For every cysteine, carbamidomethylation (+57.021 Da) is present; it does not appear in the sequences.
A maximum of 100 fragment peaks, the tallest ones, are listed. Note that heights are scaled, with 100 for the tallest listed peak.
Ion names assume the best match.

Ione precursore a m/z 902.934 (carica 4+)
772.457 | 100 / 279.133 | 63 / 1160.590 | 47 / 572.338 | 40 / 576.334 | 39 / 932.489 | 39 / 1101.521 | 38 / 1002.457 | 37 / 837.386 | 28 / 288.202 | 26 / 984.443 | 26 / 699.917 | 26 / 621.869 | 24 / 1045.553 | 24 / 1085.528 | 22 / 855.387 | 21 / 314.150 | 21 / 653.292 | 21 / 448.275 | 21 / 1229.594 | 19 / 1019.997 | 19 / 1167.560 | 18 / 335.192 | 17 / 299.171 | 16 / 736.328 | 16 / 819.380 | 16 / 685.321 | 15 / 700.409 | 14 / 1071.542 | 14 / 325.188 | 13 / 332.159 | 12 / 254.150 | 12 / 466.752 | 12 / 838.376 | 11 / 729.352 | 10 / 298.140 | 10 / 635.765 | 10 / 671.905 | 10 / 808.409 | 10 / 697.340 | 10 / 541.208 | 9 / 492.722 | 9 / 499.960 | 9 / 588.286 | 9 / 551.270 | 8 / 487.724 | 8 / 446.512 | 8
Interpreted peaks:
y(3)	335.192
y(4)	448.275
y(6)	576.334
y(8)	772.457
y(9)	932.489
y(9)++	466.752
y(10)	1045.553
y(11)	1160.590
b(6)	653.292
b(8)	855.387
b(9)	1002.457
b(10)	1101.521
b(10)++	551.270
b(7)-H2O	736.328
b(8)-H2O	837.386
b(9)-H2O	984.443
b(9)-H2O++	492.722
b(13)-H2O++	685.321
PVG internal	254.150
PVGA internal	325.188
Candidate: GEHSEITTFVGQTVDSELSGNM[+15.9949]IDLCPVGALTSK
Confidence: 90%
Modifications: oxidation on M22
Matched intensity: 54%
Bond coverage: 11 of 33
Protein match: NADH-quinone oxidoreductase (nuoG, Q1LPV7)
Residues: 172-205
Species: Cupriavidus metallidurans
Observed mass: 3607.707 Da
Residues whose order the peaks leave open: G1-I6, G11-I23, P27-V28, G29-A30, T32-K34

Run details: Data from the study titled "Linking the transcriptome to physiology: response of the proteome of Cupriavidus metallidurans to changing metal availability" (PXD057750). Taxon: Cupriavidus metallidurans CH34. Sample conditions: medium: Tris-buffered mineral salt medium with sodium gluconate. The digestion used trypsin. Acquisition details: instrument Orbitrap Exploris 480, fragmentation HCD.